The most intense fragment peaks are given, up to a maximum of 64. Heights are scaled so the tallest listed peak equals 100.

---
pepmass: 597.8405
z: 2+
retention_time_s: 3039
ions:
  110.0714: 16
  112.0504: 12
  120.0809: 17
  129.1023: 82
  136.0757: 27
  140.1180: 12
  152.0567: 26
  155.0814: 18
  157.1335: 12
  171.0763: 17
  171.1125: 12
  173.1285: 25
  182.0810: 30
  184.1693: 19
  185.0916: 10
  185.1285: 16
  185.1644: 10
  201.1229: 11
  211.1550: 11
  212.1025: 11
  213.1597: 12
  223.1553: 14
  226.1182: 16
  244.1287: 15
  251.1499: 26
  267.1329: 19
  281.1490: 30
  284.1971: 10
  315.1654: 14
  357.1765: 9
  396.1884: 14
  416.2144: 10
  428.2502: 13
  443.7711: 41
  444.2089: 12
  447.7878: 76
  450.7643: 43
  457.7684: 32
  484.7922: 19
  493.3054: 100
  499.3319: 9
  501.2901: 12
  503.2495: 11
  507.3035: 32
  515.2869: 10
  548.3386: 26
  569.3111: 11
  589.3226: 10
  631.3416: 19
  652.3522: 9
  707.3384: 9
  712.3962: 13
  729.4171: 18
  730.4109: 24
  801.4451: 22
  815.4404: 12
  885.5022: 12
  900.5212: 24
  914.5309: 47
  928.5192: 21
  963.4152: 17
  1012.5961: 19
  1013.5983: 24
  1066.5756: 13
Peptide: KDATSKVALVY
Estimated probability: 99%
Alternative assignments: n/a
Formula: C54H91N13O17 | Precursor mass error: +0.7 ppm | Cleavages seen: 10 of 10 | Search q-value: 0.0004 | Observed mass: 1193.666 Da
Labelled peaks:
- 136.0757: Y immonium
- 182.0810: y1
- 226.1182: b2-H2O
- 244.1287: b2
- 281.1490: y2
- 284.1971: int. VAL
- 315.1654: b3
- 416.2144: b4
- 457.7684: b9^2
- 503.2495: b5
- 507.3035: b10^2
- 589.3226: parent-NH3^2
- 631.3416: b6
- 712.3962: b7-H2O
- 730.4109: b7
- 801.4451: b8
- 914.5309: b9
- 1013.5983: b10
- 1066.5756: y10

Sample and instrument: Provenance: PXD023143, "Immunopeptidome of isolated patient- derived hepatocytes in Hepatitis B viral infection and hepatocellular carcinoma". The sample material stems from Homo sapiens. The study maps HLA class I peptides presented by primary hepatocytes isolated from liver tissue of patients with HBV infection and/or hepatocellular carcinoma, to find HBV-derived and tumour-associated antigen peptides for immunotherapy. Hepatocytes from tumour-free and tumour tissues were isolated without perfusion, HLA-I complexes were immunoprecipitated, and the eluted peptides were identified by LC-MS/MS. Sample details: extract: HLA-I bound peptides (immunoprecipitation). No protease was used to prepare these peptides. Instrument: Orbitrap Fusion Lumos (fragmentation by HCD).